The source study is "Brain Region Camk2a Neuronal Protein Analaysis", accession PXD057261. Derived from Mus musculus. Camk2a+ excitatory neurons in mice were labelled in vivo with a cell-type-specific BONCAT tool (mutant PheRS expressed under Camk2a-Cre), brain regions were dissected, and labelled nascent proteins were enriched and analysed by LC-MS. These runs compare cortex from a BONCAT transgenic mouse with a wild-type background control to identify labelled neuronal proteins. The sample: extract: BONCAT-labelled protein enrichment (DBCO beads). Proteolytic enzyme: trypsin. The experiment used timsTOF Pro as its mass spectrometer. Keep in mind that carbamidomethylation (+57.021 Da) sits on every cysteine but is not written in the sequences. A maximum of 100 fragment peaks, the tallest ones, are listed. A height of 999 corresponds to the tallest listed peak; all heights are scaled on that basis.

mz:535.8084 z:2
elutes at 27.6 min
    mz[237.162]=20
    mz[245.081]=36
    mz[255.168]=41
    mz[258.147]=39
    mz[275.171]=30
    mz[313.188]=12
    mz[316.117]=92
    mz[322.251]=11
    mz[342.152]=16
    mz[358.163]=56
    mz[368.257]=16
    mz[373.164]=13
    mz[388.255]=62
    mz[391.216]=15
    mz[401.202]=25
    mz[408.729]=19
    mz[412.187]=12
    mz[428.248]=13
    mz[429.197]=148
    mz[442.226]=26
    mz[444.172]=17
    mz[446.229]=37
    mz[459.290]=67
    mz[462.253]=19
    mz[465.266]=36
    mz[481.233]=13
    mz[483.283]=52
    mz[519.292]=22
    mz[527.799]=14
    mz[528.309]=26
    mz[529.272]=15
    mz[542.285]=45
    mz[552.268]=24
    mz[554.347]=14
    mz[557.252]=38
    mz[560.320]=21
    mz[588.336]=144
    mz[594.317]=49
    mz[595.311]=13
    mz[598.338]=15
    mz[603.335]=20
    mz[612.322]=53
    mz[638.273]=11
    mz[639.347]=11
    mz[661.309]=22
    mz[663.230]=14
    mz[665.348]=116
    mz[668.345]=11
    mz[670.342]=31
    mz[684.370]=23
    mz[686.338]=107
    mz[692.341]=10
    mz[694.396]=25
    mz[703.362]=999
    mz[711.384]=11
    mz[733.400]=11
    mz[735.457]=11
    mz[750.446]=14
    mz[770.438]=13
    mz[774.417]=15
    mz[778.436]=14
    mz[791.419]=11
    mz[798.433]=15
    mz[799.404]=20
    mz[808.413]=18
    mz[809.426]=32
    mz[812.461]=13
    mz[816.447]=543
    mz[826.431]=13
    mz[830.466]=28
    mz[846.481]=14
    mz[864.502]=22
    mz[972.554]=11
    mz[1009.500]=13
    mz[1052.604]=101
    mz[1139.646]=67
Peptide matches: {"[+27.9949]-LLIDEAIQK": 0.80}
Observed mass: 1069.602 Da
Ion assignments: 237.162 b2-H2O | 255.168 b2 | 258.147 y2-NH3 | 275.171 y2 | 313.188 int AIQ | 358.163 int IDE | 368.257 b3 | 388.255 y3 | 408.729 y7++ | 429.197 int IDEA | 442.226 int EAIQ | 459.290 y4 | 465.266 y8++ | 483.283 b4 | 588.336 y5 | 594.317 b5-H2O | 612.322 b5 | 665.348 b6-H2O | 686.338 y6-NH3 | 703.362 y6 | 778.436 b7-H2O | 798.433 y7-H2O | 799.404 y7-NH3 | 816.447 y7